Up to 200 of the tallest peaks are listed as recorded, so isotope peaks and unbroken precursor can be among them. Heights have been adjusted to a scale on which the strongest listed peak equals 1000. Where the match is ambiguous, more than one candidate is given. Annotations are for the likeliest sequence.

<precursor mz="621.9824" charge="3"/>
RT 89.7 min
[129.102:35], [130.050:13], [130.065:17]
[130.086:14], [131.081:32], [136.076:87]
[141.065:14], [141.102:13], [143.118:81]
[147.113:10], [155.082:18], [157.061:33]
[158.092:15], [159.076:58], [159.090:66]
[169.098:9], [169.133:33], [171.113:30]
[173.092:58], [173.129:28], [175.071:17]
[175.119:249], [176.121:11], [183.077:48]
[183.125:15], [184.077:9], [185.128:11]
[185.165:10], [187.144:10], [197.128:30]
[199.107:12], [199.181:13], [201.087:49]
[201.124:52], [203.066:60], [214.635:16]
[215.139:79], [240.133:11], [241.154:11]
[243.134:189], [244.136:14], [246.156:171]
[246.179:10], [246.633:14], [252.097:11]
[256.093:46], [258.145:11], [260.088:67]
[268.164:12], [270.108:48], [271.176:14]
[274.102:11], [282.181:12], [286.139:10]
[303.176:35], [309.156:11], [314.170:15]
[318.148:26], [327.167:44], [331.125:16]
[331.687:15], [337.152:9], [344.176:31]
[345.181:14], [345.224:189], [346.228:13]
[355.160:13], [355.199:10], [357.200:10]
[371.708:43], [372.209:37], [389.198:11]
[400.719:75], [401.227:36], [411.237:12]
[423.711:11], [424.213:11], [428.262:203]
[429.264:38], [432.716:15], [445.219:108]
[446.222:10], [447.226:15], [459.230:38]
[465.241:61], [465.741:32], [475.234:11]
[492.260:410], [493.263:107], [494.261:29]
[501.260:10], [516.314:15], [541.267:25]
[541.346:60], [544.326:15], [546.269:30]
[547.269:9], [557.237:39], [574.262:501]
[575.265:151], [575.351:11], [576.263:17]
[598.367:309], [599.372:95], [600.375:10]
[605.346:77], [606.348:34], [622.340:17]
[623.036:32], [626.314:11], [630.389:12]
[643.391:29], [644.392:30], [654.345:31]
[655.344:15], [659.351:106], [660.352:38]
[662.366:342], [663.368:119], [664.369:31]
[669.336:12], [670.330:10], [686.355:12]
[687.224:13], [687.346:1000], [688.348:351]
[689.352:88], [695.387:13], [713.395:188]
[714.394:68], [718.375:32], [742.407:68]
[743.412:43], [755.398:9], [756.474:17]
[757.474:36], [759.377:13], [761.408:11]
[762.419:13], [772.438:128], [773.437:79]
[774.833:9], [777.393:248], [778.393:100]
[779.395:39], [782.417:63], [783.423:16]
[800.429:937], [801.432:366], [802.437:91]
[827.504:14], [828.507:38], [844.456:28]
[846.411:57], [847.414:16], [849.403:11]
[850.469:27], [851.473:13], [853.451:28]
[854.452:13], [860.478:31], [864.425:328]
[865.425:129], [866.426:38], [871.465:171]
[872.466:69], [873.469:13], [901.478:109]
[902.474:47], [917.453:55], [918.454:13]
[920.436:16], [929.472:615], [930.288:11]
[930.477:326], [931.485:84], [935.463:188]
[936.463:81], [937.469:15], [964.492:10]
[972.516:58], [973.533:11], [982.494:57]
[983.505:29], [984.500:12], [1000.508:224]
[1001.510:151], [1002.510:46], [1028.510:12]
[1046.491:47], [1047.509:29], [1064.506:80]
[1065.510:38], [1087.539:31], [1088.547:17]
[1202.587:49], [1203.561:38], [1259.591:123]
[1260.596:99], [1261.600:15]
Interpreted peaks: 175.12 y1 +R, 246.16 y2 +A, 345.22 y3 +V, 492.26 y4 +M[+15.9949], 246.63 y4++, 605.35 y5 +I, 303.18 y5++, 662.37 y6 +G, 331.69 y6++, 777.39 y7 +D, 389.20 y7++, 864.43 y8 +S, 432.72 y8++, 935.46 y9 +A, 1064.51 y10 +E, 183.13 b1 +[+26.0157]-R, 445.22 b3 +FD, 574.26 b4 +E, 687.35 b5 +I, 344.18 b5++, 800.43 b6 +L, 400.72 b6++, 929.47 b7 +E, 465.24 b7++, 1000.51 b8 +A, 1087.54 b9 +S, 1259.59 b11 +DG, 158.09 y1-NH3, 428.26 y4-CH4SO, 475.23 y4-NH3, 214.64 y4-CH4SO++, 541.35 y5-CH4SO, 271.18 y5-CH4SO++, 598.37 y6-CH4SO, 713.40 y7-CH4SO, 759.38 y7-H2O, 357.20 y7-CH4SO++, 846.41 y8-H2O, 423.71 y8-H2O++, 871.47 y9-CH4SO, 917.45 y9-H2O, 459.23 y9-H2O++, 1046.49 y10-H2O, 557.24 b4-NH3, 669.34 b5-H2O, 782.42 b6-H2O, 982.49 b8-H2O, 546.27 a4, 659.35 a5, 772.44 a6, 901.48 a7, 972.52 a8, 131.08 internal AS-CO, 141.07 internal AS-H2O, 143.12 internal GI-CO, 159.08 internal AS, 171.11 internal GI, 173.09 internal EA-CO, 175.07 internal SD-CO, 183.08 internal EA-H2O, 201.09 internal EA, 203.07 internal SD, 215.14 internal EI-CO, 243.13 internal EI, 256.09 internal ASD-H2O, 260.09 internal SDG, 274.10 internal ASD, 286.14 internal DGI, 314.17 internal LEA, 318.15 internal GIM[+15.9949], 331.13 internal ASDG, 176.12 y1 isotope, 244.14 internal EI isotope, 346.23 y3 isotope, 424.21 y8-H2O++ isotope, 429.26 y4-CH4SO isotope, 446.22 b3 isotope, 465.74 b7++ isotope, 493.26 y4 isotope, 547.27 a4 isotope, 575.27 b4 isotope, 576.26 b4 2nd isotope, 599.37 y6-CH4SO isotope, 600.38 y6-CH4SO 2nd isotope, 606.35 y5 isotope, 660.35 a5 isotope, 663.37 y6 isotope, 664.37 y6 2nd isotope, 688.35 b5 isotope, 689.35 b5 2nd isotope, 714.39 y7-CH4SO isotope, 773.44 a6 isotope, 778.39 y7 isotope, 779.40 y7 2nd isotope, 783.42 b6-H2O isotope, 801.43 b6 isotope, 802.44 b6 2nd isotope, 847.41 y8-H2O isotope, 865.43 y8 isotope, 866.43 y8 2nd isotope, 872.47 y9-CH4SO isotope, 873.47 y9-CH4SO 2nd isotope, 902.47 a7 isotope, 918.45 y9-H2O isotope, 930.48 b7 isotope, 931.49 b7 2nd isotope, 936.46 y9 isotope, 937.47 y9 2nd isotope, 983.51 b8-H2O isotope, 984.50 b8-H2O 2nd isotope, 1001.51 b8 isotope, 1002.51 b8 2nd isotope, 1065.51 y10 isotope, 1088.55 b9 isotope, 1260.60 b11 isotope, 1261.60 b11 2nd isotope
Proposed sequence: [+26.0157]-RFDEILEASDGIM[+15.9949]VAR
Estimated confidence: 80%
Alternative assignments: none of these (20%)

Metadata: The sample originates from Homo sapiens. The peptides result from digestion with trypsin. Mass spectrometer Q Exactive Plus, fragmentation HCD.